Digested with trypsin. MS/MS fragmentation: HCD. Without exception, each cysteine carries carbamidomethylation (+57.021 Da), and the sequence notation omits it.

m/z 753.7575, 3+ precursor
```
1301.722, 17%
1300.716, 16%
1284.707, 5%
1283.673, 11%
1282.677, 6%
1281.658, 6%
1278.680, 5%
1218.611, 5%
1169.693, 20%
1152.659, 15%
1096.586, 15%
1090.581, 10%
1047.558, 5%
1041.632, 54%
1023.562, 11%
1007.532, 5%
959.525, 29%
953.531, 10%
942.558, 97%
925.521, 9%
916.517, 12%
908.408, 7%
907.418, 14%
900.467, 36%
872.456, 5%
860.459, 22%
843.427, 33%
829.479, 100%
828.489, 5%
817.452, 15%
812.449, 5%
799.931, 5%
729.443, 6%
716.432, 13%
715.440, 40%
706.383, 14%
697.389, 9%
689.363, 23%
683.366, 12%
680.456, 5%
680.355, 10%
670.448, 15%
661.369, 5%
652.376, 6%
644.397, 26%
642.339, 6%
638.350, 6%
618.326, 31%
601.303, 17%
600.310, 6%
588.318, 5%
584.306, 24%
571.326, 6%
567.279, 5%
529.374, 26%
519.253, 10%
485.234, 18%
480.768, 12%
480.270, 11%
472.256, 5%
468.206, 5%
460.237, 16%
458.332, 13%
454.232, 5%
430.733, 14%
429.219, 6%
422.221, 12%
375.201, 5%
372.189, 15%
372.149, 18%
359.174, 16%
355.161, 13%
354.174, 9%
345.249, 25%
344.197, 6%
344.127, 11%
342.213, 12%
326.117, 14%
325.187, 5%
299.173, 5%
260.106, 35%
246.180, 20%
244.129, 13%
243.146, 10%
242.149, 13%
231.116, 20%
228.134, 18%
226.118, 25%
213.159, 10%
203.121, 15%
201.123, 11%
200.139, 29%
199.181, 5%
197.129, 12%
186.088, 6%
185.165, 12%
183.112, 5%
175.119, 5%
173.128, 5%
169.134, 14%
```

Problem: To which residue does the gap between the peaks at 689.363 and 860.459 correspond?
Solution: Peak-to-peak difference 171.096; matches lysine (K) with carbamylation, residue mass 171.101.

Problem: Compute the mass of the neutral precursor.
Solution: M = (m/z − 1.00728) × 3 = 2258.251 Da.

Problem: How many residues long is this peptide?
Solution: Residues: 20.

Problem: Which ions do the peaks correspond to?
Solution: y2 +VK = 246.180; y3 +V = 345.249; y3^2 = 173.128; y4 +I = 458.332; y5 +A = 529.374; y6 +D = 644.397; y7 +A = 715.440; y8 +N = 829.479; y9 +L = 942.558; y10 +V = 1041.632; y11 +Q = 1169.693; y12 +M = 1300.716; b2 +DK = 244.129; b3 +Q = 372.189; b4 +F = 519.253; b5 +V = 618.326; b6 +A = 689.363; b7 +K[+43.0058] = 860.459; b7^2 = 430.733; b8 +V = 959.525; b8^2 = 480.270; b9 +M = 1090.581; b10 +Q = 1218.611; b18^2 = 1007.532; y8-NH3 = 812.449; y9-NH3 = 925.521; y11-NH3 = 1152.659; b2-H2O = 226.118; b3-H2O = 354.174; b3-NH3 = 355.161; b5-H2O = 600.310; b5-NH3 = 601.303; b7-NH3 = 843.427; b7-NH3^2 = 422.221; b14-NH3^2 = 799.931; a3 = 344.197; a6 = 661.369; int. VL-CO = 185.165; int. NA = 186.088; int. QV-CO = 200.139; int. VM-CO = 203.121; int. VL = 213.159; int. QV = 228.134; int. VM = 231.116; int. AK[+43.0058] = 243.146; int. MQ = 260.106; int. LNA = 299.173; int. VAK[+43.0058] = 342.213; int. VMQ = 359.174; int. NADA = 372.149; int. QFV = 375.201; int. MQVL = 472.256; b8^2 iso1 = 480.768; y12 iso1 = 1301.722

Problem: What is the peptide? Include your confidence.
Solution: DKQFVAK[+43.0058]VMQVLNADAIVVK
Assignment confidence: 99%
Other contenders: -

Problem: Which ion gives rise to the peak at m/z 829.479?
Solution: m/z 829.479 is due to y8, that is, the last 8 residues (NADAIVVK), charge 1+.

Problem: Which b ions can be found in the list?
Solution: b2, b3, b4, b5, b6, b7, b8, b9, b10 and b18.